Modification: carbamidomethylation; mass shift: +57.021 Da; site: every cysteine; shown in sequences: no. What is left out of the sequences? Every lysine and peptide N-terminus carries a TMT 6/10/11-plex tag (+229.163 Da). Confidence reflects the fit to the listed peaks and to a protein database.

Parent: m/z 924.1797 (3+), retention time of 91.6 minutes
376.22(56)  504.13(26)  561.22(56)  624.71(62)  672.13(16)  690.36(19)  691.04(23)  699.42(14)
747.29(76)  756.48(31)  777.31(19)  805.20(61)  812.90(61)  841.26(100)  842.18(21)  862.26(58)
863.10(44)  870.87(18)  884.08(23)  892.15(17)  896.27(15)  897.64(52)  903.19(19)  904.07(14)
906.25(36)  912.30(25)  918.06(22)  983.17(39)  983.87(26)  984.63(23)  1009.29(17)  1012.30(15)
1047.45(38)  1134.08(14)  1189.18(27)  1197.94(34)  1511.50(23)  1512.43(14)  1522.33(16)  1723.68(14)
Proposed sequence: AQIADLPAGSSGTILVELDEGQK - probable
Elemental formula: C115[13C]8H206N28[15N]2O41; Calculated mass: 2769.5166 Da; Matched intensity: 62%; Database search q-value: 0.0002; Protein: B-TFIID TATA-box binding protein associated factor 1 (Btaf1, E9QAE3); Species: Mus musculus; Neutral mass: 2769.517 Da; Order not shown by the fragments: A1-L6, P7-A8, G9-I14, E17-L18
Assigned peaks:
376.22: y1
504.13: y2
561.22: y3
672.13: y4-H2O
690.36: y4
747.29: b14-H2O++
756.48: b14++
805.20: y5
812.90: b15++
841.26: b6
842.18: b6 iso1
862.26: b16++
983.17: b18++
1009.29: b8
1047.45: y7
1134.08: b21++
1189.18: b22-H2O++
1197.94: b22++
1511.50: b14
1512.43: b14 iso1
1723.68: b16

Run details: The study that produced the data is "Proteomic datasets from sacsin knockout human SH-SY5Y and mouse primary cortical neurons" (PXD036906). The sample comes from Mus musculus. Protein cleavage by trypsin. Spectra were acquired by CID fragmentation. Expect fragment mass errors of up to 0.5 m/z.